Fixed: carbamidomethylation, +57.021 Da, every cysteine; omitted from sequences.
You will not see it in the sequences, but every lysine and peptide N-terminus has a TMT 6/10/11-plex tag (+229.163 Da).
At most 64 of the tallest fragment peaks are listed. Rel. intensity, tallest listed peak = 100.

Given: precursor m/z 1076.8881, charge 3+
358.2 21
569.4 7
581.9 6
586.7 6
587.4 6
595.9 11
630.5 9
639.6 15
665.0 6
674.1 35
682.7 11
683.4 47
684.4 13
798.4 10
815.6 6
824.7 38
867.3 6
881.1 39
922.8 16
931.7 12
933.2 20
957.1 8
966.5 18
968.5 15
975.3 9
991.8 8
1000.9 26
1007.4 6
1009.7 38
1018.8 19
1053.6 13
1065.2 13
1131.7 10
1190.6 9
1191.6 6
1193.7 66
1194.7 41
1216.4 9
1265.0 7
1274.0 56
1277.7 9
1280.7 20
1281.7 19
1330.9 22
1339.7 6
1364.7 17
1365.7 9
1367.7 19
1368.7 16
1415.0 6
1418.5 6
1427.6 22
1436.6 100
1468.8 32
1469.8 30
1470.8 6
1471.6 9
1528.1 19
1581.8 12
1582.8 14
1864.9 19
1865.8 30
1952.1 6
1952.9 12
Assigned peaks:
569.4 → y5
683.4 → y6 +N
798.4 → y7 +D
968.5 → y9 +GL
1193.7 → y11 +PQ
1280.7 → y12 +S
1367.7 → y13 +S
1468.8 → y14 +T
1581.8 → y15 +I
1864.9 → y18 +PGE
933.2 → y18^2
1952.1 → y19 +S
1339.7 → y26^2
1436.6 → y28^2 +PP
358.2 → b1 +Q
966.5 → b7
1053.6 → b8 +S
1190.6 → b9 +H
595.9 → b9^2
1277.7 → b10 +S
639.6 → b10^2
1364.7 → b11 +S
682.7 → b11^2
824.7 → b14^2 +PGE
881.1 → b15^2 +I
931.7 → b16^2 +T
975.3 → b17^2 +S
1018.8 → b18^2 +S
1216.4 → b22^2
1274.0 → b23^2 +D
1330.9 → b24^2 +N
1415.0 → b26^2 +PA
1471.6 → b27^2 +L
1528.1 → b28^2 +L
815.6 → b14-H2O^2
1009.7 → b18-H2O^2
1427.6 → y28-NH3^2 or y28-H2O^2
684.4 → y6+i
1191.6 → b9+i
1194.7 → y11+i
1281.7 → y12+i
1365.7 → b11+i
1368.7 → y13+i
1469.8 → y14+i
1582.8 → y15+i
Suggested sequence: QPPGTQQSHSSPGEITSSPQGLDNPALLR (confidence 99%)
Calculated monoisotopic mass: 3227.6374 Da | Precursor error: +1.6 ppm | Explained intensity: 81% | Backbone bonds with an ion: 19 of 28 | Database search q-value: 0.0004 | Precursor neutral mass: 3227.642 Da

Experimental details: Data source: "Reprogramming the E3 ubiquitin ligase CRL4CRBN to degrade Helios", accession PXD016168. This sample is of Homo sapiens origin. Sample conditions: run type: fraction series; strain: Jurkat; material: cells; health: T-cell acute lymphoblastic leukemia cell line; time: 4 hours; tmt channels: vehicle (DMSO) x3, ALV1 1 µM, ALV2 1 µM; fraction: 2. For digestion, trypsin was used. MS2 spectra: CID, acquired on Orbitrap Fusion Lumos. Fragments were measured at unit resolution, so match them within 0.5 m/z.